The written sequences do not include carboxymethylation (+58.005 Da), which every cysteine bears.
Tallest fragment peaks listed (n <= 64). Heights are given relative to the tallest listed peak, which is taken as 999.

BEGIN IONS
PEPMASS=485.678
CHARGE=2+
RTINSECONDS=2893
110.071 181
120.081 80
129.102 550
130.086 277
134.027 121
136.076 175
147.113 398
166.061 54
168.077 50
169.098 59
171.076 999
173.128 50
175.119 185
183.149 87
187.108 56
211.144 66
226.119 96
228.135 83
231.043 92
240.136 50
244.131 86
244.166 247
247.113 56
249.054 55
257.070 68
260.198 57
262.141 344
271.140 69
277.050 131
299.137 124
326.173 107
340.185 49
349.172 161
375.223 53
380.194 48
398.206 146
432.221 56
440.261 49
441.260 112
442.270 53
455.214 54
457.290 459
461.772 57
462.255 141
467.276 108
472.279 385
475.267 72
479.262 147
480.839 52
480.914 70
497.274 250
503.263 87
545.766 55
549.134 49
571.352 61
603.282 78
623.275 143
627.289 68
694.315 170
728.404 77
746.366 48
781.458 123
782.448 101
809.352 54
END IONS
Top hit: CDACLSDK
Match confidence: 99%
Modifications: only the fixed ones
Molecular formula: C36H59N9O18S2
Calculated monoisotopic mass: 969.3419 Da
From protein: Rho GTPase-activating protein 29 (ARHGAP29, Q52LW3)
Residues: 963-970
Protein's organism: Homo sapiens
Measured neutral mass: 969.341 Da
Order not fixed by the main ion series: C1-D2
Fragment ions:
y1-H2O: 129.102
y1: 147.113
y2: 262.141
y1-NH3: 130.086
y6: 694.315
y3: 349.172
y5: 623.275
y4: 462.255
b2: 277.050
a1: 134.027
y2-H2O: 244.131
a2: 249.054

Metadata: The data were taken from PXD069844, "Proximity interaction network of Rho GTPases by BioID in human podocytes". The sample was prepared from Homo sapiens. Recorded for this sample: material: immortalized podocytes, streptavidin pulldown; treatment: BioID bait Rac1; genotype: nucleotide-free mutant. Enzymatic digestion was performed using trypsin. The mass spectrometer used for acquisition was Orbitrap Fusion.